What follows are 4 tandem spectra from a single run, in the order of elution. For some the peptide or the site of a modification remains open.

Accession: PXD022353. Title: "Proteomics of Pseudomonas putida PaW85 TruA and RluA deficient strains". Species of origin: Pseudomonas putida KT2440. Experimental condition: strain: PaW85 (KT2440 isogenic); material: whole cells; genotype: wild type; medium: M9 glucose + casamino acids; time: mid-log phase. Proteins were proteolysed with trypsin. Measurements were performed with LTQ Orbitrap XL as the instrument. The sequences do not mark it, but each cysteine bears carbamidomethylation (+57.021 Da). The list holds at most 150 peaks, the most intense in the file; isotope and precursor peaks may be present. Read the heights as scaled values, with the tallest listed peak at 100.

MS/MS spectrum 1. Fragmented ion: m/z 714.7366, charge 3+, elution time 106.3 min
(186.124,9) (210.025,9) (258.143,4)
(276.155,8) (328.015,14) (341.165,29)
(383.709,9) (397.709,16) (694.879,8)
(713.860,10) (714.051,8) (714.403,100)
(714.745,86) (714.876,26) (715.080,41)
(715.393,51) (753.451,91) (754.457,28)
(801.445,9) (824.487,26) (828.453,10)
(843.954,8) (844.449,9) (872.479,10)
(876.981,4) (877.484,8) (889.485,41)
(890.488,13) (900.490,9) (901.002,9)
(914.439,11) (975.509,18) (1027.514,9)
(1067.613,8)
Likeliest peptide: VGGKLSNTAFVDKAPPAVIEK isolated at M+1 [probable]
Interpreted peaks:
- a3, 186.124
- y2-H2O, 258.143
- y2, 276.155
- b14++, 694.879
- p+++, 714.403
- y7, 753.451
- y7 M+1, 754.457
- y8, 824.487
- b9, 828.453
- y16++, 843.954
- y16++ M+1, 844.449
- b18++, 876.981
- b18++ M+1, 877.484
- y17++, 900.490
- b10, 975.509
- y10, 1067.613

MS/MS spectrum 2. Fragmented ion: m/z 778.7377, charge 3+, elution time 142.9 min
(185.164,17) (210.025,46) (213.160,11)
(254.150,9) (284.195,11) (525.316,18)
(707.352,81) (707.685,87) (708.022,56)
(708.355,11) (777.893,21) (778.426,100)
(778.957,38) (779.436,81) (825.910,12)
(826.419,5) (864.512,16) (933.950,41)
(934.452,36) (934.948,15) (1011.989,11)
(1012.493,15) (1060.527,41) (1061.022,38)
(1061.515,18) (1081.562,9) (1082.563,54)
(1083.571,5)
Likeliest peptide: LVPGVSEAMDNAVHHAYIRPR isolated at M+2 [uncertain]
Interpreted peaks:
- a2, 185.164
- b2, 213.160
- internal VPG, 254.150
- y19+++, 707.352
- y19+++ M+1, 707.685
- y19+++ M+2, 708.022
- y19+++ M+3, 708.355
- y14++, 825.910
- y14++ M+1, 826.419
- y16++, 933.950
- y16++ M+1, 934.452
- y16++ M+2, 934.948
- y18++, 1011.989
- y18++ M+1, 1012.493
- y19++, 1060.527
- y19++ M+1, 1061.022
- y19++ M+2, 1061.515

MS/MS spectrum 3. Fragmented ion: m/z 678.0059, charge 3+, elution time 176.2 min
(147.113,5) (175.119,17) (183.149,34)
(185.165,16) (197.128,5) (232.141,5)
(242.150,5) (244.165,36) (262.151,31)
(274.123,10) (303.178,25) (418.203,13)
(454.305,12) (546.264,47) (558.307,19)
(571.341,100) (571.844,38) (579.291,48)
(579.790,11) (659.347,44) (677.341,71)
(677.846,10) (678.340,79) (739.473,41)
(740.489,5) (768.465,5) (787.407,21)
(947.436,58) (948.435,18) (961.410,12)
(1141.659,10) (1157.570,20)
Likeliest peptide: QLMIEASTPLCQLQDAGR isolated at M+1 [secure]
Interpreted peaks:
- y1, 175.119
- y2, 232.141
- b2, 242.150
- internal LC, 274.123
- y3, 303.178
- y4, 418.203
- y5, 546.264
- y10++, 579.291
- y10++ M+1, 579.790
- y6, 659.347
- y7, 787.407
- y8, 947.436
- y8 M+1, 948.435
- y10, 1157.570

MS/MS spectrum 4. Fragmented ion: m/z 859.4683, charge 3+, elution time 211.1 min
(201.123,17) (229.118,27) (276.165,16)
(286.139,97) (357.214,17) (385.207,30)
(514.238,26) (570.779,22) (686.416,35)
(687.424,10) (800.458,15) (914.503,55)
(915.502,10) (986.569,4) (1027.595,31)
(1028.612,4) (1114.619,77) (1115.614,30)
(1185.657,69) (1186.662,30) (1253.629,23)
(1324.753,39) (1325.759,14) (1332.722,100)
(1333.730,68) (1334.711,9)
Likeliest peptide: TSPVHHRDLGVFAELNNPLTVTR isolated at M+3 [probable]
Interpreted peaks:
- y2, 276.165
- b3, 286.139
- a4, 357.214
- b4, 385.207
- y6, 686.416
- y6 M+1, 687.424
- y7, 800.458
- y8, 914.503
- y8 M+1, 915.502
- y9, 1027.595